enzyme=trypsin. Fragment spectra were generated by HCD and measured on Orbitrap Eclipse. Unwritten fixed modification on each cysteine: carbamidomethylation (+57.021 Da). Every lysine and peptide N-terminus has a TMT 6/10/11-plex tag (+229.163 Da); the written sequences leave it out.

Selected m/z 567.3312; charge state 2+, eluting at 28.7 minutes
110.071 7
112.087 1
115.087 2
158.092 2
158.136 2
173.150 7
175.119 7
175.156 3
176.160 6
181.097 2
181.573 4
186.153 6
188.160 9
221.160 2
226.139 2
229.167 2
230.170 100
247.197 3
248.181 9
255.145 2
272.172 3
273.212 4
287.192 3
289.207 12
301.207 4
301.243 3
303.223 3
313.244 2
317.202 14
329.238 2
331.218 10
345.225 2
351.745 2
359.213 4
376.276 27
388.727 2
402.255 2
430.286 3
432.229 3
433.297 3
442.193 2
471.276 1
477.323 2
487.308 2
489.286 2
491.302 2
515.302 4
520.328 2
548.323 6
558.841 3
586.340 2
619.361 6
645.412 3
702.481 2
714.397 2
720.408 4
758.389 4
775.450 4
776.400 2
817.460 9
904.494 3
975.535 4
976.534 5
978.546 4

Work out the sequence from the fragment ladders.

The precursor sits at m/z 567.3312 with charge 2+, so the neutral mass is 1132.648 Da.

y-ion series, C-terminus onward, starting at 19.018 (water plus a proton):
y1 376.276: +357.258 = K(+229.16)
y2 491.302: +115.026 = D
y3 548.323: +57.021 = G
y4 619.361: +71.038 = A
y5 720.408: +101.047 = T
y6 817.460: +97.052 = P
Remaining mass between the last y ion and MH+: 316.20 = S with the terminal +229.16

b series, reading in from the N-terminus, initial value a proton (1.007):
b1 317.202: +316.195 = S with the terminal +229.16
b3 515.302: +198.100 = perhaps P + T (order unknown)
b4 586.340: +71.038 = A
b6 758.389: +172.049 = perhaps D + G (order unknown)
How far from the last b ion to MH+ minus water? 357.26 = K(+229.16)

Matched peptide: SPTAGDK. Calculated mass: 1132.649 Da.

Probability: 99%
Matched peaks: 230.170 (whole tag); 289.207 (a1); 317.202 (b1); 376.276 (y1); 442.193 (internal PTAGD); 487.308 (a3); 491.302 (y2); 515.302 (b3); 548.323 (y3); 586.340 (b4); 619.361 (y4); 720.408 (y5); 758.389 (b6); 817.460 (y6)